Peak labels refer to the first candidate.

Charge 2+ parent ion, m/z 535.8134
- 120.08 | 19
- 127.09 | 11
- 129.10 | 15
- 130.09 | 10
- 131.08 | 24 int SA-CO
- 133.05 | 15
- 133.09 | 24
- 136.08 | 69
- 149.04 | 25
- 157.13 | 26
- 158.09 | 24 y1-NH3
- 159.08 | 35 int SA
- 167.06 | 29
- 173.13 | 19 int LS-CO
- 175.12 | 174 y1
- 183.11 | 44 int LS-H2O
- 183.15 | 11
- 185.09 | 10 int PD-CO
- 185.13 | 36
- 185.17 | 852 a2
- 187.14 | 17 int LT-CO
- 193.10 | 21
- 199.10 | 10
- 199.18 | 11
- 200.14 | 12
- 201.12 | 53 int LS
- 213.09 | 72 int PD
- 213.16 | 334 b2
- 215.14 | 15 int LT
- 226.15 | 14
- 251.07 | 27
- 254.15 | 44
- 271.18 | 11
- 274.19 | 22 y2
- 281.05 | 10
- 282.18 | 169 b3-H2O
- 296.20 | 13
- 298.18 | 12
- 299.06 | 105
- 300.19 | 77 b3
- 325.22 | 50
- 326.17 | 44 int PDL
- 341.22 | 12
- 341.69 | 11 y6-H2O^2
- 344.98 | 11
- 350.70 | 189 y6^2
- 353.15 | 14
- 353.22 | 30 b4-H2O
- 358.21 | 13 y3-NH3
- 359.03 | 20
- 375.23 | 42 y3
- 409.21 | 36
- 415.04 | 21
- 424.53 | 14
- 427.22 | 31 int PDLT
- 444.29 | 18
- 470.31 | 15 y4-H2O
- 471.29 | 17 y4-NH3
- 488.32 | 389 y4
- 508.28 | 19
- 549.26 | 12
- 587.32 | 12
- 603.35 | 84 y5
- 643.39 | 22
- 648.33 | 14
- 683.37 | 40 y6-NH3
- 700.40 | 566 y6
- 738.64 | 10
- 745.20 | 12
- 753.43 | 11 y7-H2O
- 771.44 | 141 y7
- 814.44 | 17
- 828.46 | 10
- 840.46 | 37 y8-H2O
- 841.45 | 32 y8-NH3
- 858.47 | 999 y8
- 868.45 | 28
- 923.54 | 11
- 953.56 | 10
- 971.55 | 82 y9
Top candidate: VLSAPDLTVR, probability 99%
Theoretical neutral mass: 1069.6132 Da; Precursor mass error: -0.9 ppm; Matched intensity: 83%; Cleavages seen: 9 of 9; Source protein: Coatomer subunit beta (PTSG_00644, F2TX28); Order not fixed by the main ion series: none

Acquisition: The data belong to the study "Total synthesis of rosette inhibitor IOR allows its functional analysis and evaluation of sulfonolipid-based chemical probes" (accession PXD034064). Proteins were subjected to digestion with trypsin.